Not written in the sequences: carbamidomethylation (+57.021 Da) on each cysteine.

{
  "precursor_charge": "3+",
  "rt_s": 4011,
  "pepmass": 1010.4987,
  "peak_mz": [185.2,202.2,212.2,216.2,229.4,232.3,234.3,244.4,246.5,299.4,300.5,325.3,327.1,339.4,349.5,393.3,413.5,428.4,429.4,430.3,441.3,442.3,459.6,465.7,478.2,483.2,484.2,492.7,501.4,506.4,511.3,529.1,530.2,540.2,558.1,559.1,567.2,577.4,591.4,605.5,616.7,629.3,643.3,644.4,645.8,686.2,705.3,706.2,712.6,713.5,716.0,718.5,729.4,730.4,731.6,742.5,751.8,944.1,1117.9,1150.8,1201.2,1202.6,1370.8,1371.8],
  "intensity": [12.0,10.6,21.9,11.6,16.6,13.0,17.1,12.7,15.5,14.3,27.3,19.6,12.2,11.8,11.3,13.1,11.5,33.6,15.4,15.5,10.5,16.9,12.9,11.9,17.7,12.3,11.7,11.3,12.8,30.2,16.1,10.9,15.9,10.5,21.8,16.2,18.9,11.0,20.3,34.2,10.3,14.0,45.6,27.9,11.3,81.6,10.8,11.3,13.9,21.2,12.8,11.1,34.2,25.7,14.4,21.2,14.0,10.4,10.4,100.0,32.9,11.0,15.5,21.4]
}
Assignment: NSPMAQTPPCHLPN[Deamidated]IPGVTSPGALIEDSK
Confidence in the match: 0.75
Precursor neutral mass: 3028.474 Da
Marked peaks: 185.2 -> b2-NH3; 202.2 -> b2; 216.2 -> y2-H2O; 234.3 -> y2; 299.4 -> b3; 430.3 -> b4; 478.2 -> y4; 483.2 -> b5-H2O; 501.4 -> b5; 591.4 -> y5; 629.3 -> b6; 686.2 -> y14^2; 713.5 -> b7-NH3; 742.5 -> y15^2; 1117.9 -> y11; 1150.8 -> y22^2; 1201.2 -> y23^2; 1370.8 -> y14

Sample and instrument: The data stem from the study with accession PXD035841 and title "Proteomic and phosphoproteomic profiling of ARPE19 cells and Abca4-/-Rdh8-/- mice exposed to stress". Species listed for the study: Homo sapiens and Mus musculus. Sample details: genotype: Abca4-/-Rdh8-/- double knockout; material: retina. Proteins were subjected to digestion with trypsin. Instrument = Orbitrap Fusion Lumos; fragmentation = HCD. The fragment scans are low resolution (about ±0.5 m/z).